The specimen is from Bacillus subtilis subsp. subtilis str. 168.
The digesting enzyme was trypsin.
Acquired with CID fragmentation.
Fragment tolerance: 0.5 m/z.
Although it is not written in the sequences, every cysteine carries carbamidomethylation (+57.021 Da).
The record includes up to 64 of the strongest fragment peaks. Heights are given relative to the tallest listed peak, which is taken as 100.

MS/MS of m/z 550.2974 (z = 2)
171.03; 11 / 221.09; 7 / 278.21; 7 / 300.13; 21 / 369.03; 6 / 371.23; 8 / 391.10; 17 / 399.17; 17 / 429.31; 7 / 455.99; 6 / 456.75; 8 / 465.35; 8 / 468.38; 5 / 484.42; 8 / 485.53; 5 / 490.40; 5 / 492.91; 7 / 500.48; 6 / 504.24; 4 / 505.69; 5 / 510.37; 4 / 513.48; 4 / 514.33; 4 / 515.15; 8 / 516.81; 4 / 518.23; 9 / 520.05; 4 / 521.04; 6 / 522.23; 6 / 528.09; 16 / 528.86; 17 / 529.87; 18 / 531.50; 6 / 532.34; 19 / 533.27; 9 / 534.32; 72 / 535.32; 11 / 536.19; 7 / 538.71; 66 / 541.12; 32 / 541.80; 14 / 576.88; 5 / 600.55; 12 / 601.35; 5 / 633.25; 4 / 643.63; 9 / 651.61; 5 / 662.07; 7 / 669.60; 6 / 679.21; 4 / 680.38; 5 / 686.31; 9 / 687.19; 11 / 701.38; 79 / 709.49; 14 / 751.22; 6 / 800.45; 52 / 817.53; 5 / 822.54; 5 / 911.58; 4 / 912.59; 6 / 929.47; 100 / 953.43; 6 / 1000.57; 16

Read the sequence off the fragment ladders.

The precursor's neutral mass is 1098.580 Da, given m/z 550.2974 and charge 2+.

y-ion ladder, read starting at the C-terminus, from H2O plus a proton (19.018):
y2 278.21: +259.19 = possibly C(+57.02) + V, or K/Q + M
y3 391.10: +112.89 = L/I
y5 701.38: +310.28 = possibly F + Y, or M(+15.99) + Y
y6 800.45: +99.07 = V
y7 929.47: +129.02 = E
y8 1000.57: +71.10 = A
From the final y ion to the full peptide (MH+): 99.02 = V

b ladder from the N-terminus, baseline proton = 1.007:
b2 171.03: +170.02 = possibly A + V, or G + L/I
b3 300.13: +129.10 = E
b4 399.17: +99.04 = V
b6 709.49: +310.32 = possibly F + Y, or M(+15.99) + Y
b7 822.54: +113.05 = L/I
b8 953.43: +130.89 = M
Interval from the last b ion to the full peptide (MH+ less H2O): 128.15 = K/Q

Putting the steps together: VAEV[310.32]LM(K/Q). This is not a full sequence. Mass does not tell L from I, so L stands for either.

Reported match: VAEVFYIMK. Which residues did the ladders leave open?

FY accounts for the 310.32 gap (calc. 310.132).
The peptide's calculated mass is 1098.578 Da.

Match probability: 0.99
Identified fragments:
b2	171.03
y2	278.21
b3	300.13
a4	371.23
y3	391.10
b4	399.17
y7^2	465.35
a5	518.23
p-18^2	541.12
y5	701.38
b6	709.49
y6	800.45
b7	822.54
y7-18	911.58
y7	929.47
b8	953.43
y8	1000.57